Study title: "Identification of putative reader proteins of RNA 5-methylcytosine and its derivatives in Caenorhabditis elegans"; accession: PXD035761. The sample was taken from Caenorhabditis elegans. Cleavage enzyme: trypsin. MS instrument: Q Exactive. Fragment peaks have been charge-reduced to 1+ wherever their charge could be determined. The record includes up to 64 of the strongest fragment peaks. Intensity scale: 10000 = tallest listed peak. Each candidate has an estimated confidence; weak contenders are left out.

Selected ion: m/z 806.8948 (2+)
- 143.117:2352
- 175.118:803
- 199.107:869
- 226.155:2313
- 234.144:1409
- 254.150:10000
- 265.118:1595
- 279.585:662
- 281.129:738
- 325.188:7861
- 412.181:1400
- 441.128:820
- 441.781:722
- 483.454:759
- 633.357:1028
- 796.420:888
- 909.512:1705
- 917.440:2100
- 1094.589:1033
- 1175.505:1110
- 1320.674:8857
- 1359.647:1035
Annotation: y2 at 234.144 | y7 at 633.357 | y8 at 796.420 | y9 at 909.512 | y11 at 1094.589 | y13 at 1320.674 | a2 at 265.118 | int(PEGQ) at 412.181
Best hit: EYPEGQLYSGVGVSK, probability 90%
Modified residues: none
Calculated monoisotopic mass: 1611.7781 Da
Error: -1.9 ppm
Matched intensity: 36%
Bonds covered: 6 of 14
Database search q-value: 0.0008
Protein: Piwi domain-containing protein (sago-2, A0A0U1RML5)
Species: Caenorhabditis elegans
Order not fixed by the main ion series: E1-Y2, P3-E4, G5-Q6, S9-V13, S14-K15